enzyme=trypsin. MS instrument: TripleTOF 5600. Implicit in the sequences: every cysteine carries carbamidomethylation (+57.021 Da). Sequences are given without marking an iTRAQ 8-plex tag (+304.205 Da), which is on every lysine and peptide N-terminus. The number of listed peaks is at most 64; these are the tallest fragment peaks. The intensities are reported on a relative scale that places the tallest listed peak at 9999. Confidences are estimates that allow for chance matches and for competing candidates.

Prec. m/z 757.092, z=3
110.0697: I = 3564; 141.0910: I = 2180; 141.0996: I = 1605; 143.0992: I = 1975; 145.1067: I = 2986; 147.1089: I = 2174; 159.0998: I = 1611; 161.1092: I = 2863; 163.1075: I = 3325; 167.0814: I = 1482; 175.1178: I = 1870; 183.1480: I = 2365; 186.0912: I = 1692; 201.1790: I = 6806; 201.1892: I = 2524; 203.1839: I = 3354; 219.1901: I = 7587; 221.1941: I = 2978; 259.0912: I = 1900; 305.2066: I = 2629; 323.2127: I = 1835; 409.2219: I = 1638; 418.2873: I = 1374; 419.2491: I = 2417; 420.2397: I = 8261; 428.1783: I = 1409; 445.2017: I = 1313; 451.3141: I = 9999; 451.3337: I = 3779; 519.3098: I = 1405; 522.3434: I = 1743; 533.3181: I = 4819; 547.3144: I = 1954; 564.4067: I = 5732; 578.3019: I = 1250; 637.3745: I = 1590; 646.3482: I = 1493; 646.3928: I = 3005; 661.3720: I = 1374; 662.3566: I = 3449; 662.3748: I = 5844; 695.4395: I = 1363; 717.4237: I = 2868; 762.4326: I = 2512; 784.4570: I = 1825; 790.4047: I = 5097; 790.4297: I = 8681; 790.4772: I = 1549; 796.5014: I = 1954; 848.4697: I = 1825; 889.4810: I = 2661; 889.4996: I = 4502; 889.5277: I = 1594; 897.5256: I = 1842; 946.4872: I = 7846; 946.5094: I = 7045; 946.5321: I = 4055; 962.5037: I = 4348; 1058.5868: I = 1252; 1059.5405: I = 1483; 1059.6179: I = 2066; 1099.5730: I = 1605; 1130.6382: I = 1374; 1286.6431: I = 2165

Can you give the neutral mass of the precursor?
With 1.00728 as the proton mass, (m/z − 1.00728) × 3 = 2268.254 Da.

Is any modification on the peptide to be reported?
No reportable modification.

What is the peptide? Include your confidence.
1) DLEQVGIANQTTMLK (confidence 0.99)

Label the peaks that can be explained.
y1 451.3141 | y2 564.4067 | y3 695.4395 | y4 796.5014 | y5 897.5256 | b1 420.2397 | b2 533.3181 | b3 662.3748 | b4 790.4297 | b5 889.4996 | b6 946.5094 | b7 1059.6179 | b8 1130.6382 | a4 762.4326 | internal NQTT 445.2017